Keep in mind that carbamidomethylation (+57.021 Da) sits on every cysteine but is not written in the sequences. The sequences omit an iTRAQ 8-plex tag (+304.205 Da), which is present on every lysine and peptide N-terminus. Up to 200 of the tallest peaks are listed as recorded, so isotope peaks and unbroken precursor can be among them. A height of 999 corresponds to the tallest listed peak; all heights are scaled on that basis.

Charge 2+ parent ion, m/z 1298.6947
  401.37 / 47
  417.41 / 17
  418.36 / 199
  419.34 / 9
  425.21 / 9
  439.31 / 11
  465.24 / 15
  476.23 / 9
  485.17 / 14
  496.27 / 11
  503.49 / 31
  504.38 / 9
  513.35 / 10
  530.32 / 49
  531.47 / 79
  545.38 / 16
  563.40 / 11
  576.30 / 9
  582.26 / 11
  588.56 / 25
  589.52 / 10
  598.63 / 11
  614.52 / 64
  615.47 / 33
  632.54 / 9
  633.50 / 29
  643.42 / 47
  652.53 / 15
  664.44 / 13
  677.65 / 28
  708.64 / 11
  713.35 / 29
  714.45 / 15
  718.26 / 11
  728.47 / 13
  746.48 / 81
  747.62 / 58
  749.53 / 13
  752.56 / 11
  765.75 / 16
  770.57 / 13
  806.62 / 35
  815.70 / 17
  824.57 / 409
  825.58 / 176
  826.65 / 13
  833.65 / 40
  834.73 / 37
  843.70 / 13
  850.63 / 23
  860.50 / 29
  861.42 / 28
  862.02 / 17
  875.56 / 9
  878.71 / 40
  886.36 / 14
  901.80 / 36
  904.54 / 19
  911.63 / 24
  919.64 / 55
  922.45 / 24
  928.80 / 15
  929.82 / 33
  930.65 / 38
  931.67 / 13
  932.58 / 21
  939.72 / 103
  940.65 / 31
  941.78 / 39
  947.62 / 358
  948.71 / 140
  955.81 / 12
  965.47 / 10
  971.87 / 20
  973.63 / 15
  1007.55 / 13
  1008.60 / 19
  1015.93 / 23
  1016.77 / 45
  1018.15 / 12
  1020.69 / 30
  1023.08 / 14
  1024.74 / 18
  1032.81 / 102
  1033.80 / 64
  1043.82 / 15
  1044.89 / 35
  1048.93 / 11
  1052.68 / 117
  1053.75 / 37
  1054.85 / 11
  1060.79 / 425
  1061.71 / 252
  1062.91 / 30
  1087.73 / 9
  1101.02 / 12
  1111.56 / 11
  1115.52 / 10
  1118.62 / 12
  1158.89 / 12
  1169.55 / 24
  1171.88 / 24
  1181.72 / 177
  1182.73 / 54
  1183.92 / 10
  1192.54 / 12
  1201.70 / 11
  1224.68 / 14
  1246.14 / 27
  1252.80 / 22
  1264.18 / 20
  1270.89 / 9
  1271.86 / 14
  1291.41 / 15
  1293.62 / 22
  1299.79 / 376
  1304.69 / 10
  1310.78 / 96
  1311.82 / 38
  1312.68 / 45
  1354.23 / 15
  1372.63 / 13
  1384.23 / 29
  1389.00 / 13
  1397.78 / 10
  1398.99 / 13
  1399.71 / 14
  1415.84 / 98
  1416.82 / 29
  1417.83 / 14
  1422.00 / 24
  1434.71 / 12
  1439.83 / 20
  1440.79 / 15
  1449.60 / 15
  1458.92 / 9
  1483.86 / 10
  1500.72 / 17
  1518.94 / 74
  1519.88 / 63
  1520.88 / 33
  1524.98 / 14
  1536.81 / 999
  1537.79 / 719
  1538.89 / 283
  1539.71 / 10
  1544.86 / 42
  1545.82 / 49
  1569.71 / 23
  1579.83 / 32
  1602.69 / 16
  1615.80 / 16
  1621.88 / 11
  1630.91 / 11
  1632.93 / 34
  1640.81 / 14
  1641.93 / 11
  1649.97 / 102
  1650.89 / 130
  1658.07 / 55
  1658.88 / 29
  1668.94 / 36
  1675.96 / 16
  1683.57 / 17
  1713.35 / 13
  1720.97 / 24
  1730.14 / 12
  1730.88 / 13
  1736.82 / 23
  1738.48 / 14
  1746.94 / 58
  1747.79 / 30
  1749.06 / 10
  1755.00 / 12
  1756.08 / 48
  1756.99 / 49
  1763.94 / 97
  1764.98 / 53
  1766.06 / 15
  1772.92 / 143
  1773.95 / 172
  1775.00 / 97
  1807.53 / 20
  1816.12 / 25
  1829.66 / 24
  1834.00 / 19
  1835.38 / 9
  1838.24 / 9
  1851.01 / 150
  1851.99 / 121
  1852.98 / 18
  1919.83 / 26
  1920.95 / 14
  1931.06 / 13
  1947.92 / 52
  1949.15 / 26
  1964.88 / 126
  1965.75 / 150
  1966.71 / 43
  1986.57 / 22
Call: ILTNSNLPEEELDFFEILR (very high)
Modified residues: only the fixed ones
Elemental formula: C111[13C]7H186N27[15N]O37
Bond coverage: 15 of 18
Protein: poly(A)-specific ribonuclease (Cnot7, A0ABZ3NNN6)
Residues: 181-199
Order taken from the database: I17-R19
Labelled peaks:
401.37: y3
418.36: b1
419.34: b1 13C
503.49: a2
530.32: y4
531.47: b2
614.52: b3-H2O
746.48: b4
806.62: y6-H2O
824.57: y6
825.58: y6 13C
833.65: b5
919.64: a6
922.45: y7-NH3
930.65: b6-NH3
931.67: b6-NH3 13C
939.72: y7
940.65: y7 13C
947.62: b6
948.71: b6 13C
1032.81: a7
1052.68: y8
1053.75: y8 13C
1060.79: b7
1061.71: b7 13C
1181.72: y9
1182.73: y9 13C
1293.62: y10-NH3
1310.78: y10
1311.82: y10 13C
1415.84: b10
1416.82: b10 13C
1439.83: y11
1440.79: y11 13C
1536.81: y12
1537.79: y12 13C
1544.86: b11
1545.82: b11 13C
1632.93: y13-NH3
1649.97: y13
1650.89: y13 13C
1658.07: b12
1658.88: b12 13C
1746.94: y14-NH3
1747.79: y14-NH3 13C
1763.94: y14
1764.98: y14 13C
1772.92: b13
1773.95: b13 13C
1851.01: y15
1851.99: y15 13C
1947.92: y16-NH3
1964.88: y16
1965.75: y16 13C

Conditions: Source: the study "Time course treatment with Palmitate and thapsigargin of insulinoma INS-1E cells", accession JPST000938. Sample: Rattus rattus. Experimental condition: material: INS-1E insulinoma cells; strain: INS-1E. For digestion, trypsin was used. The peptide ions were fragmented by CID; the mass spectrometer was LTQ Orbitrap Velos. Low-resolution MS/MS; allow 0.5 m/z on fragment masses.